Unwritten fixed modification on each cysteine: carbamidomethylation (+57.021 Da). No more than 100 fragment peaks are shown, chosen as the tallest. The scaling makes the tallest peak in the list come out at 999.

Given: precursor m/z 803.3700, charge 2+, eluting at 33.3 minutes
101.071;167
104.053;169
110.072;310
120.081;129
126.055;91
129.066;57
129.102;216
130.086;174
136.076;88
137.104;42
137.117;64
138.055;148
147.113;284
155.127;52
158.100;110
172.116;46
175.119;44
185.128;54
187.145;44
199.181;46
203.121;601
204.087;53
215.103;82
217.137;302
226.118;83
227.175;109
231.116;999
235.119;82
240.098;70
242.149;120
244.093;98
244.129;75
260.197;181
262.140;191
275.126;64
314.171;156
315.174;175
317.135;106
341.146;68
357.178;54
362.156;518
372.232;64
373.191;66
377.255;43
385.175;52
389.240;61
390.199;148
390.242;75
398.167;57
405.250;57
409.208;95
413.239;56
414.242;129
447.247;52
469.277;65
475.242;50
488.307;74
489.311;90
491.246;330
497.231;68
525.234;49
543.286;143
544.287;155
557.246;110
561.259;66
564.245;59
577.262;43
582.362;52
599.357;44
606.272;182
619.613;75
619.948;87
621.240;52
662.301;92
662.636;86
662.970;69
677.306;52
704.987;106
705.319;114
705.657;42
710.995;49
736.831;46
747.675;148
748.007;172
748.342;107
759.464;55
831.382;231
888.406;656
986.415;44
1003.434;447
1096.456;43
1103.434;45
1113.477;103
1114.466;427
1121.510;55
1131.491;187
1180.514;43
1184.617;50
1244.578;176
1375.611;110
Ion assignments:
147.113  y1 +K
262.140  y2 +D
390.199  y4 +GA
491.246  y5 +T
606.272  y6 +N[+0.9840]
831.382  y8 +PQ
888.406  y9 +G
1003.434  y10 +D
1131.491  y11 +Q
1244.578  y12 +I
1375.611  y13 +M
231.116  b2 +MV
362.156  b3 +M
475.242  b4 +I
129.102  y1-H2O
130.086  y1-NH3
244.129  y2-H2O
986.415  y10-NH3
1113.477  y11-H2O
1114.466  y11-NH3
557.246  y11-H2O²⁺
203.121  a2
447.247  a4
129.066  int. GA
226.118  int. PQ
242.149  int. IQ
244.093  int. QD
341.146  int. PQN[+0.9840]
357.178  int. IQD
373.191  int. MIQ
398.167  int. QDGP
101.071  imm. Q
104.053  imm. M
Match: MVMIQDGPQN[+0.9840]TGADK
Confidence: 95%
Intensity explained: 56%
Protein's organism: Homo sapiens
Observed mass: 1604.725 Da

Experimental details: The sample analysed here came from Homo sapiens. Sample details: strain: HEK293; material: cells; extract: total proteome; method: SILAC labelling; fraction: 10. Proteins were subjected to digestion with trypsin. The experiment used HCD for fragmentation.